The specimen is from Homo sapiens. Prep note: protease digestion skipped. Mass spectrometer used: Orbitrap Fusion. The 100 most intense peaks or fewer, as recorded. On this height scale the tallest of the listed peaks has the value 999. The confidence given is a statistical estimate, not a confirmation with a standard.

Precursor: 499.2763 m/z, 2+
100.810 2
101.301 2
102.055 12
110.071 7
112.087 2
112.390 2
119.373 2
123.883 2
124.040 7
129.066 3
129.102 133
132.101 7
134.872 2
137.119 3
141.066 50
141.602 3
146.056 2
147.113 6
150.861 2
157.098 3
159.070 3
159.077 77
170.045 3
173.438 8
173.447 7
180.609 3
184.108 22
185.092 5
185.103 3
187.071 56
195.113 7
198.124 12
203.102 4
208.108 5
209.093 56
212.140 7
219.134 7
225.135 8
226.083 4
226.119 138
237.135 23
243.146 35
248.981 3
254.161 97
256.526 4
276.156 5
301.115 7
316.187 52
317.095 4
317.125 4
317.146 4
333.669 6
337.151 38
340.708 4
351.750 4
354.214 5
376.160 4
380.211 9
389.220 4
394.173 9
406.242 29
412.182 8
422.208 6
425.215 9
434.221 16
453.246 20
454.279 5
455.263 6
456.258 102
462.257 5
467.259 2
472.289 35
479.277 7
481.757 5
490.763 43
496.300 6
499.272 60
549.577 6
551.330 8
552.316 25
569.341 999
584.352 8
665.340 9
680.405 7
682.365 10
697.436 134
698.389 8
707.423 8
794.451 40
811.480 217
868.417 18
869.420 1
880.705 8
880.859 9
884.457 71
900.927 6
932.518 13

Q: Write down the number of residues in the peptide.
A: Residue count: 9.

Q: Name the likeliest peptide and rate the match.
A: GENKPRPSL
Certainty: almost certain, 99%

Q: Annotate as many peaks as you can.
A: 102.055: immonium E | 112.087: immonium R-17 | 132.101: y1 | 157.098: int(PS-28) | 159.077: a2 | 185.092: int(PS) | 187.071: b2 | 219.134: y2 | 243.146: int(NK) | 254.161: int(PR) | 301.115: b3 | 316.187: y3 | 340.708: y6-17^2 | 406.242: y7^2 | 412.182: b4-17 | 425.215: b8-17^2 | 454.279: y4-18 | 455.263: y4-17 | 472.289: y4 | 490.763: parent-17^2 | 496.300: int(NKPR) | 499.272: parent^2 | 551.330: y5-18 | 552.316: y5-17 | 569.341: y5 | 665.340: b6-17 | 680.405: y6-17 | 682.365: b6 | 697.436: y6 | 794.451: y7-17 | 811.480: y7

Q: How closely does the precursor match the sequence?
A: Taking 499.2749 as the calculated m/z, the error equals +2.8 ppm.

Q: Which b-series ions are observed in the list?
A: b2, b3 and b6.

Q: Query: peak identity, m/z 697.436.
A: m/z 697.436 = y6; the last 6 residues (KPRPSL), charge 1+.

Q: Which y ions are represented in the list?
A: y1, y2, y3, y4, y5, y6 and y7.